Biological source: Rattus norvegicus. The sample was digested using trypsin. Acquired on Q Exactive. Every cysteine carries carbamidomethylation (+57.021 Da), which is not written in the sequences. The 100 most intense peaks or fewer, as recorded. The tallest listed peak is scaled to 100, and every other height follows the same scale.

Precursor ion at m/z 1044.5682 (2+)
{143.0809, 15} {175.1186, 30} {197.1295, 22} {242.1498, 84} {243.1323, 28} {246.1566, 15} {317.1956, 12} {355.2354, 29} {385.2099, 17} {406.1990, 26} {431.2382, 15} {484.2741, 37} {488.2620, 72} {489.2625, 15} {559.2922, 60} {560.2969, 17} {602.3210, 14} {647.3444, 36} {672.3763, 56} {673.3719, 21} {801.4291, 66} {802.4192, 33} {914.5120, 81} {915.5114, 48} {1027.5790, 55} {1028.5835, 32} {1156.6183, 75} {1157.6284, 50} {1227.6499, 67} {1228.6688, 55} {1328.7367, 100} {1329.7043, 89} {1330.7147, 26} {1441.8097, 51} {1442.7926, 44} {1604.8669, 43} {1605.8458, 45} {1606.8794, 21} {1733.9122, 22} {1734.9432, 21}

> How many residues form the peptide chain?
Its length is 20 residues.

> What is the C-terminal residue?
It is arginine (R).

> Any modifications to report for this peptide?
None to report.

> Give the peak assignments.
y13 = 1328.7367; b3 = 242.1498; y9 = 914.5120; y11 = 1156.6183; y5 = 488.2620; y12 = 1227.6499; y8 = 801.4291; y6 = 559.2922; y7 = 672.3763; y10 = 1027.5790; y14 = 1441.8097; y11 13C = 1157.6284; y9 13C = 915.5114; y15 = 1604.8669; b5 = 484.2741; b6 = 647.3444; y10 13C = 1028.5835; y1 = 175.1186; b4 = 355.2354; int. LE = 243.1323; int. LEY = 406.1990; y16 = 1733.9122; y6 13C = 560.2969; b2 = 143.0809; y5 13C = 489.2625; y2 = 246.1566; y4 = 431.2382; y3 = 317.1956

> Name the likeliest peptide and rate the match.
AAVLEYLTAEILELAGNAAR (prob. 99%)

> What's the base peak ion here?
The peak at m/z 1328.7367 comes from y13, that is, the last 13 residues (TAEILELAGNAAR), charge 1+.